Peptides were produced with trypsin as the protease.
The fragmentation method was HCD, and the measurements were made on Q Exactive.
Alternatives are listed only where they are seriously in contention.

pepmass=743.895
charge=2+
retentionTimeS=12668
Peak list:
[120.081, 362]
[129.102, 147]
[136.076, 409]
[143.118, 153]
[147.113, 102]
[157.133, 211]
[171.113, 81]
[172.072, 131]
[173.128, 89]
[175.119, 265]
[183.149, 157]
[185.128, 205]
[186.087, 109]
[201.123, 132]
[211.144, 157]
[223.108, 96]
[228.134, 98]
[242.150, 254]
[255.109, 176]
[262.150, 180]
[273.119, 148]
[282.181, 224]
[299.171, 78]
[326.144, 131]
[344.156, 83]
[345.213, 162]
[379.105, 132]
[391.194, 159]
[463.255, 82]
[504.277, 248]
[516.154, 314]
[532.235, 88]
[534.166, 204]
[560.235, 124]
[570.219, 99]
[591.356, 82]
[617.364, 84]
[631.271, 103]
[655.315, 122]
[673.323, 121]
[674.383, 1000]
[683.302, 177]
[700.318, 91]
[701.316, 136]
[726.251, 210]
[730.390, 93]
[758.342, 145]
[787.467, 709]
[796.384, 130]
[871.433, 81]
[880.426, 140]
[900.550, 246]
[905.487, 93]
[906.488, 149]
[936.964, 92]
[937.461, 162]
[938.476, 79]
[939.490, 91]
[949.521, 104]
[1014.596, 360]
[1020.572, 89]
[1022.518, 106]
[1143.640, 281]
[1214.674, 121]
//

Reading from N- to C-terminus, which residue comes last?
R, arginine.

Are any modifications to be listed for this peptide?
Yes, this peptide has carbamidomethylation on the N-terminus.

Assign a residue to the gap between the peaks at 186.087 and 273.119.
The gap comes to 87.032. The residue that fits is serine (S), residue mass 87.032.

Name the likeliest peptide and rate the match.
{"(+57.02)-QSLDQAVALLESR": 0.90}

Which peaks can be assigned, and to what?
175.12 -> y1, 262.15 -> y2, 391.19 -> y3, 504.28 -> y4, 617.36 -> y5, 787.47 -> y7, 1214.67 -> y11, 186.09 -> b1, 273.12 -> b2, 255.11 -> b2-H2O, 683.30 -> b6-NH3, 242.15 -> internal-AVA, 299.17 -> internal-QAV